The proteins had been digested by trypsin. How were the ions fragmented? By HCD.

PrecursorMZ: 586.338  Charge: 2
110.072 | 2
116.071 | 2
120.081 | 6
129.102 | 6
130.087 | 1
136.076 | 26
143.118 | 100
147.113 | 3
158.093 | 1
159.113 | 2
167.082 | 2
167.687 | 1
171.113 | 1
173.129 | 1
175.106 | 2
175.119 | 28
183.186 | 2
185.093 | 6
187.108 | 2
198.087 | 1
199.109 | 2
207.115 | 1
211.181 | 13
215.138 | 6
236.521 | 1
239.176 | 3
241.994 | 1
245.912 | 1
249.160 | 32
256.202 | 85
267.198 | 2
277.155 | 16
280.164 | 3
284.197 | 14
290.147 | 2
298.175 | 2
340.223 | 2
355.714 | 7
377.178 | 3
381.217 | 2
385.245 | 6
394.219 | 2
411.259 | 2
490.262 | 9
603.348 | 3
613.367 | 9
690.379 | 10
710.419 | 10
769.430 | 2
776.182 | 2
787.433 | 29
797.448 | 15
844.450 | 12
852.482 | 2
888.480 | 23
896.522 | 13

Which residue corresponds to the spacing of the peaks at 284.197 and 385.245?
gap=101.048; residue=threonine (T); residue mass=101.048

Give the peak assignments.
- y1, 175.119
- y2, 290.147
- y3, 377.178
- y4, 490.262
- y5, 603.348
- y6, 690.379
- y7, 787.433
- y7^2, 394.219
- y8, 888.480
- b1, 171.113
- b2, 284.197
- b3, 385.245
- y1-NH3, 158.093
- a1, 143.118
- a2, 256.202
- int(PS-H2O), 167.082
- int(PS), 185.093
- int(TP), 199.109
- int(IT), 215.138
- int(PSI-H2O), 280.164
- int(PSI), 298.175
- int(PSIL), 411.259

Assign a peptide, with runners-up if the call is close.
[Carbamidomethyl]-LITPSILSDR
Estimated confidence: highly likely, 90%

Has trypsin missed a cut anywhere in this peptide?
Count: 0.

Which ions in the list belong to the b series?
b1, b2 and b3.

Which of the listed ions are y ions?
y1, y2, y3, y4, y5, y6, y7 and y8.

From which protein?
Small ribosomal subunit protein eS25z (RPS25A, Q9SIW5), residues 60 to 69 (shared; other genes: 8).